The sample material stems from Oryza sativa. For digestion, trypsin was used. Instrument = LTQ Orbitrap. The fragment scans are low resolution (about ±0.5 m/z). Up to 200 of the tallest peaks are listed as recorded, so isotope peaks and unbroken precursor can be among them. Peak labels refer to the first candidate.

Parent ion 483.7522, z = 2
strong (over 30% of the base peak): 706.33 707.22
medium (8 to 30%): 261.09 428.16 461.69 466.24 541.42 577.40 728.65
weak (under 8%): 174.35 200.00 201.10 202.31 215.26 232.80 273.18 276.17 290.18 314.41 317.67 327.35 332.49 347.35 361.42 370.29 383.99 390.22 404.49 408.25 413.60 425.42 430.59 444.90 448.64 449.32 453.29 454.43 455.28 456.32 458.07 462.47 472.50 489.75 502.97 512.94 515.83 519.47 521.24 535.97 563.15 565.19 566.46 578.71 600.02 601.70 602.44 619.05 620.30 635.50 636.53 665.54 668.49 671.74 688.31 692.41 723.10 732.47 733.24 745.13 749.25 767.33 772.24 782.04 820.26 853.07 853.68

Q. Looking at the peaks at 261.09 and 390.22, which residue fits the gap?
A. A difference of 129.13 is observed; it matches glutamate (E), residue mass 129.04.

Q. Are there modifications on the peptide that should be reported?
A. None.

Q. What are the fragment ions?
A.
261.09  b2
347.35  y3
390.22  b3
577.40  y5
688.31  y6-H2O
706.33  y6
707.22  y6 isotope
749.25  b6

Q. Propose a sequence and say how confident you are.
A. LFEVMEAK [confident, 99%]

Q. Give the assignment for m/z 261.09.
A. The m/z 261.09 peak is b2, meaning the first 2 residues (LF), charge 1+.